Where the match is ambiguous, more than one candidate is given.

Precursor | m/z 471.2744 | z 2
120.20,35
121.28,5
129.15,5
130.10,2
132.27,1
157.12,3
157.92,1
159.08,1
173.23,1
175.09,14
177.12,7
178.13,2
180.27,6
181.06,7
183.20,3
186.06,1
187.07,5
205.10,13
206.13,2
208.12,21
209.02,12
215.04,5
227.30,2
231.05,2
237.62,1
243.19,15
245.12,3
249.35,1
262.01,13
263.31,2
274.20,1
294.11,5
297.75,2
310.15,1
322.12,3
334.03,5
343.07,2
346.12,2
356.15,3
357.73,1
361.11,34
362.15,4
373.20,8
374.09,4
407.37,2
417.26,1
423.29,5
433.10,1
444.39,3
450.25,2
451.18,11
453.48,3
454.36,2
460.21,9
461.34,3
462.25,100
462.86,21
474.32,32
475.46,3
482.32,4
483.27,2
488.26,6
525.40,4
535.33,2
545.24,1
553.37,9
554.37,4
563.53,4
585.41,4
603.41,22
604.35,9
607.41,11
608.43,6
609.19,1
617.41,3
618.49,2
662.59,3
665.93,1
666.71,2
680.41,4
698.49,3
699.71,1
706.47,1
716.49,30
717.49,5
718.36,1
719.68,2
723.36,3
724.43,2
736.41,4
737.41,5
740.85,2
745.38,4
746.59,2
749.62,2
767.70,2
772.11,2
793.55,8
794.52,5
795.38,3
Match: QPLEIVSR
How sure: 99%
Other contenders: -
Modified residues: none | Calculated monoisotopic mass: 940.5342 Da | Error: +0.1 ppm | Intensity explained: 50% | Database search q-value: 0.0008 | Observed mass: 940.534 Da | Residues the ladder does not order: Q1-P2
Fragment matches:
* 175.09 = y1
* 262.01 = y2
* 361.11 = y3
* 474.32 = y4
* 603.41 = y5
* 716.49 = y6
* 680.41 = b6
* 157.12 = y1-H2O
* 245.12 = y2-NH3
* 585.41 = y5-H2O
* 698.49 = y6-H2O
* 208.12 = b2-H2O
* 322.12 = b3-NH3
* 450.25 = b4-H2O
* 451.18 = b4-NH3
* 553.37 = a5
* 462.25 = parent-H2O++
* 362.15 = y3 13C
* 475.46 = y4 13C
* 604.35 = y5 13C
* 717.49 = y6 13C

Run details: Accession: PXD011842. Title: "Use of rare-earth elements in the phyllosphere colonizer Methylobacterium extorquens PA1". Organism of origin: Methylorubrum extorquens PA1. Recorded for this sample: strain: PA1; material: bacterial cells. enzyme=trypsin. Note that the data were acquired on Orbitrap Fusion with HCD fragmentation. Fragment m/z values are accurate only to about 0.5.